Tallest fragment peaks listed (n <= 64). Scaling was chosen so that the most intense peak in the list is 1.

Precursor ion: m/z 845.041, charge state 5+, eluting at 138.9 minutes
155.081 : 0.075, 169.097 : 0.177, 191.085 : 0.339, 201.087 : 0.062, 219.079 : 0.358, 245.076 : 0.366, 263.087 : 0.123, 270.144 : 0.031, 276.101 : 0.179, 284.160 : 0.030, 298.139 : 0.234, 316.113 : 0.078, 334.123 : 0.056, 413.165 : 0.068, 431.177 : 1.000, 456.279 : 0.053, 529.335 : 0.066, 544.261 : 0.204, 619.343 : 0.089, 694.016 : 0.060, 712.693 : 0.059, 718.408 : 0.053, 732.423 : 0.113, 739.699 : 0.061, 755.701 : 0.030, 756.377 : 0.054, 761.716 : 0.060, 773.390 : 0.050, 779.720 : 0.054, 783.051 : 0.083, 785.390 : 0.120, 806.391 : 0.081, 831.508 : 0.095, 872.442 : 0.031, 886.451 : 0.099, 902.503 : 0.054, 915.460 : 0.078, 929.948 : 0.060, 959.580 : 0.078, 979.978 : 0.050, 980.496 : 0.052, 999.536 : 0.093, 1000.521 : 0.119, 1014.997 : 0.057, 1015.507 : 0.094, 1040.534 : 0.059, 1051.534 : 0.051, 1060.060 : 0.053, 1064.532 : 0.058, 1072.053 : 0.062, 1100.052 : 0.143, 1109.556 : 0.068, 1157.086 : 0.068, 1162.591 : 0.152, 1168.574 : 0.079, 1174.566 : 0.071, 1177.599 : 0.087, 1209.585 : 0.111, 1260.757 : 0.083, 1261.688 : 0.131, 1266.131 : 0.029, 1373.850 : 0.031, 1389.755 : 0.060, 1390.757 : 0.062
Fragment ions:
- 263.087: y2+ +ED
- 334.123: y3+ +A
- 431.177: y4+ +P
- 544.261: y5+ +L
- 886.451: y8+ +DKV
- 999.536: y9+ +L
- 1162.591: y10+ +Y
- 1389.755: y12+ +KV
- 902.503: y16++
- 1060.060: y19++ +DEA
- 219.079: b2+ +M(+15.99)A
- 276.101: b3+ +G
- 1051.534: b19++
- 739.699: b20+++ +D
- 806.391: b22+++ +EA
- 245.076: y2-H2O+
- 316.113: y3-H2O+
- 413.165: y4-H2O+
- 155.081: b2-CH4SO+
- 1100.052: b20-H2O++
- 191.085: a2+
- 169.097: internal PA
- 201.087: internal EA
- 298.139: internal PAE
- 456.279: internal LDKV
- 1390.757: y12+ M+1
Best match: M(+15.99)AGLGLYGHYVRPHVGTYLDEAITSIKVYLDKVLPAED via the M+1 peak
Estimated confidence: 0.35
Also possible: another sequence or form, probability 0.65
Measured neutral mass: 4220.169 Da (M+1 peak)

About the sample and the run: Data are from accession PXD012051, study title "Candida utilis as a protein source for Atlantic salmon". Species of origin: Salmo salar. Sample conditions: material: blood plasma. The proteins underwent trypsin digestion. Acquisition instrument: Q Exactive.